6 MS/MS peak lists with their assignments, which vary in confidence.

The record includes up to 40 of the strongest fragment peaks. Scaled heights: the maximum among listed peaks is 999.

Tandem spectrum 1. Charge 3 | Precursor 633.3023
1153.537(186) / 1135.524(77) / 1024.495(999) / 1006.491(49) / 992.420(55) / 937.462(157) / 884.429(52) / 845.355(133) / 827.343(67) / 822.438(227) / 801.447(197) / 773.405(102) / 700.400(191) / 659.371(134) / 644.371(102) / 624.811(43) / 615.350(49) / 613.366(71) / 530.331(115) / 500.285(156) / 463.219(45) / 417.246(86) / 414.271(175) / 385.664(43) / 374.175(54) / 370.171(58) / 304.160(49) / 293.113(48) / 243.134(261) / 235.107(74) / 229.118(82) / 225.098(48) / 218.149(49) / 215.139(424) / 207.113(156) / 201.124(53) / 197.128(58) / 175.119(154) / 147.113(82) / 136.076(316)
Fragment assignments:
  136.076 immonium Y
  147.113 y1
  201.124 y2-NH3
  207.113 a2
  218.149 y2
  235.107 b2
  414.271 y4
  463.219 b4
  773.405 y7
  884.429 y8-NH3
Peptide call: AYVEIEYEQETEPVAK [90%]

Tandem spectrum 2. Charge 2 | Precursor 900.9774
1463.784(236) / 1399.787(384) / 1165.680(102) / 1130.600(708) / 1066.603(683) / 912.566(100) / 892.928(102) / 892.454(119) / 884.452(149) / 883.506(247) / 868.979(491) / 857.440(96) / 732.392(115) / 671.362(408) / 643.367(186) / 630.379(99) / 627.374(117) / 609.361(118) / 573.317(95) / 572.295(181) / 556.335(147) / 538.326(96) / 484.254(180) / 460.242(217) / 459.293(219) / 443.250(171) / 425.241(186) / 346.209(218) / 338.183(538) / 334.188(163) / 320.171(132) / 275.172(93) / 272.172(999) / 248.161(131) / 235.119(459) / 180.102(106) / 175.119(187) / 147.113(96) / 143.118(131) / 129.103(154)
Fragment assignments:
  175.119 y1
  320.171 b3-H2O
  334.188 internal PHV
  338.183 b3
  572.295 b5
  643.367 a6
  671.362 b6
  732.392 y13++
  868.979 parent-CH4SO++
  1066.603 y10-CH4SO
  1130.600 y10
  1399.787 y13-CH4SO
  1463.784 y13
Peptide call: SLHPHVPGVTNLQVM[Oxidation]R [90%]

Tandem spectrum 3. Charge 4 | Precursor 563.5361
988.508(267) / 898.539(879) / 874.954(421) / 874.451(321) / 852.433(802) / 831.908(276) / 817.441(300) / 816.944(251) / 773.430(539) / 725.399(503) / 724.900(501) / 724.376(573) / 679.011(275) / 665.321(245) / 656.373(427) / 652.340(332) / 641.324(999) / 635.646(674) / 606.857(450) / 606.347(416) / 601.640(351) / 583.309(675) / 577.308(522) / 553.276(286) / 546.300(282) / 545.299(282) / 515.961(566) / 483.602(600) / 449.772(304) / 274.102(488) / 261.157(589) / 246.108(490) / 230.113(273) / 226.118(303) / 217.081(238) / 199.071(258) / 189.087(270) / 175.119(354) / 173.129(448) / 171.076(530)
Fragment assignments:
  189.087 a2
  199.071 b2-H2O
  217.081 b2
  261.157 y2
  483.602 y12+++
  515.961 y13+++
  583.309 y15+++
  641.324 y16+++
  656.373 y11++
  679.011 y17+++
  724.900 y12++
  725.399 y12++ isotope
  773.430 y13++
  816.944 y14++
  817.441 y14++ isotope
  874.451 y15++
  874.954 y15++ isotope
Peptide call: ESLC[Propionamide]DSPHQNLSRPLLENK [90%]

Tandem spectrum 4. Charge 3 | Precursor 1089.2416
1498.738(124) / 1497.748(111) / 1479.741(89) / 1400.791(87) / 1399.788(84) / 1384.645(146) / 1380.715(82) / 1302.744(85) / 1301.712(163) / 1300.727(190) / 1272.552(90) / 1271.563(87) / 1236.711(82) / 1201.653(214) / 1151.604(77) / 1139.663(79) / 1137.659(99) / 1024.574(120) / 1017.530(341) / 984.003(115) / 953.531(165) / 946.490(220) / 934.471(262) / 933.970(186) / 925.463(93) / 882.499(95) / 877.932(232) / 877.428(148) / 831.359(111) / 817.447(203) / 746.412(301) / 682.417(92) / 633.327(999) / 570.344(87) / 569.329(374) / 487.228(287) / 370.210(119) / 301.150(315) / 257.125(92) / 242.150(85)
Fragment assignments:
  242.150 internal QI
  257.125 internal QQ
  301.150 b3
  370.210 internal LQQ
  487.228 b4
  569.329 y5-CH4SO
  633.327 y5
  682.417 y6-CH4SO
  746.412 y6
  817.447 y7
  831.359 b7
  946.490 y8
  953.531 y9-CH4SO
  1017.530 y9
  1201.653 y11
  1236.711 y12-CH4SO
  1271.563 b12
  1300.727 y12
  1384.645 b13
  1399.788 y13
  1400.791 y13 isotope
  1497.748 b14
  1498.738 b14 isotope
Peptide call: NSVWTQDGPSAQILQQLVVLAAEALPM[Oxidation]LEK [90%]

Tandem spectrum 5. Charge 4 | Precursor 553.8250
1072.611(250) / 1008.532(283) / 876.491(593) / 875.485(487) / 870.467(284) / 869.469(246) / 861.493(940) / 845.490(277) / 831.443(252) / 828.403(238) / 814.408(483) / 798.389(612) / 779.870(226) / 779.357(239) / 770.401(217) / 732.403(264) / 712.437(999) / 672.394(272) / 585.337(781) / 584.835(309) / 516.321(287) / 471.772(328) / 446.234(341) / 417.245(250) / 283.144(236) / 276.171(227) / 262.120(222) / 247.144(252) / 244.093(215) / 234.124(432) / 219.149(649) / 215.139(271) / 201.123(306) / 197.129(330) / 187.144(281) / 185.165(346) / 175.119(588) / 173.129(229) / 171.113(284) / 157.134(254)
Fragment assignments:
  417.245 y4
  516.321 y5
  672.394 y12++
  712.437 y7
Peptide call: KKELQELNELFKPVVAAQK [60%]; or none of these [40%]

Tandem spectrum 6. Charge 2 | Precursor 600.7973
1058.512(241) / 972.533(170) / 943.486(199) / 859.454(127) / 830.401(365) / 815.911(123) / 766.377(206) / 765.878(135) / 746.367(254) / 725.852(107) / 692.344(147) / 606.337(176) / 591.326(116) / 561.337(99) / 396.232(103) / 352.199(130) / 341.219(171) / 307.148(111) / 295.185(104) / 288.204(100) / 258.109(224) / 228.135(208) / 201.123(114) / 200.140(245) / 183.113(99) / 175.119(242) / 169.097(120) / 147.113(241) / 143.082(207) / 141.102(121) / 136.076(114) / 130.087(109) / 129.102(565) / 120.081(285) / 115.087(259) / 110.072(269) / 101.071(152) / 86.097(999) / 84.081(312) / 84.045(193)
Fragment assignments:
  84.045 immonium E-H2O
  84.081 immonium K-NH3
  101.071 immonium Q
  115.087 a2
  129.102 y1-H2O
  130.087 y1-NH3
  143.082 b2
  147.113 y1
  258.109 b3
  943.486 y9
  1058.512 y10
Peptide call: AADKPADQGAEK [90%]

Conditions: Sample origin: Homo sapiens. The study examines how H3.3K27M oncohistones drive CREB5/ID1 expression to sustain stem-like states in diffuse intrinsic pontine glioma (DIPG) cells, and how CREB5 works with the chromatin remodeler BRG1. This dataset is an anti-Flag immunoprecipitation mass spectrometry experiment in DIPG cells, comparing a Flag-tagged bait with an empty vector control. enzyme=trypsin. Instrument used: Q Exactive HF. Fragmentation used: HCD.